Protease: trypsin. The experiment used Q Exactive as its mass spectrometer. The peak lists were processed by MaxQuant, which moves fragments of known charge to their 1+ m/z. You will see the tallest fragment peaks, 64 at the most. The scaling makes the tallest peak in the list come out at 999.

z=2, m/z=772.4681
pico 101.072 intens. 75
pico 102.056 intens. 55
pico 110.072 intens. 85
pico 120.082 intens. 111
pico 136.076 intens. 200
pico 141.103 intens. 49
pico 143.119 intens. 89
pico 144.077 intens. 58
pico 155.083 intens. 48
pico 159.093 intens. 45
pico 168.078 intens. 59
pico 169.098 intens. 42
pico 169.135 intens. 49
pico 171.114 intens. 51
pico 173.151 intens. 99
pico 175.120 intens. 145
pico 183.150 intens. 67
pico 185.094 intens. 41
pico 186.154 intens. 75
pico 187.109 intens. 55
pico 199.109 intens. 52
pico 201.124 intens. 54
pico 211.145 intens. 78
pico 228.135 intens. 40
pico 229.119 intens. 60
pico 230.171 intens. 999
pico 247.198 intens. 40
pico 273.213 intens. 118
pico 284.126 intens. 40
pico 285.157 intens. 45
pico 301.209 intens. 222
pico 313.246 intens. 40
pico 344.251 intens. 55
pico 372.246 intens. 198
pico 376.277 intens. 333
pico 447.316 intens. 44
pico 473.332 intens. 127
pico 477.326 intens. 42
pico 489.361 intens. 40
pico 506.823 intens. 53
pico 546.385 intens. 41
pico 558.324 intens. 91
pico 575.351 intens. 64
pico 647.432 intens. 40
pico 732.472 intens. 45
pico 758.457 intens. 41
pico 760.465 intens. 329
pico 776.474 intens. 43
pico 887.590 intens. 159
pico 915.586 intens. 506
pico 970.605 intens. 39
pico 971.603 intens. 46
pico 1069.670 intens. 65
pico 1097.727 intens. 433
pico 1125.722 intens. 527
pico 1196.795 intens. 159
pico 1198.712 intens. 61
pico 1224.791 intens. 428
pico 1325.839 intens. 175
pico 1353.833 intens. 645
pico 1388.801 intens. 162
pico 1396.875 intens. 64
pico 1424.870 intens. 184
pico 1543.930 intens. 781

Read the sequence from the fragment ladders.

The neutral mass is 1542.922 Da for the 2+ precursor at m/z 772.4681.

b series, N-terminal end first, starting from the mass of a proton (1.007):
b1 301.209: +300.202 = A with the terminal +229.16
b2 372.246: +71.037 = A
b3 558.324: +186.078 = W
b4 915.586: +357.262 = K(+229.16)
b6 1125.722: +210.136 = a gap that may be L/I + P (this step gives no order)
b7 1224.791: +99.069 = V
b8 1353.833: +129.042 = E
b9 1424.870: +71.037 = A
Step from the last b ion to MH+ less water: 101.05 = T

That gives (+229.16)-AAWK(+229.16)(210.136 Da)VEAT; these steps do not settle the rest.

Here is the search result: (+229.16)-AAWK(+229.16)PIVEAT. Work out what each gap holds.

210.136: PI, 210.137 by calculation
Calculated mass 1542.918 Da; observed 1542.922 Da.

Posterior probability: 0.99
Assigned peaks: 301.209 b1; 372.246 b2; 558.324 b3; 915.586 b4; 506.823 b5++; 1125.722 b6; 1224.791 b7; 1353.833 b8; 1424.870 b9; 102.056 y1-H2O; 273.213 a1; 344.251 a2; 887.590 a4; 1097.727 a6; 1196.795 a7; 1325.839 a8; 1396.875 a9; 1543.930 parent; 159.093 imm W; 230.171 whole tag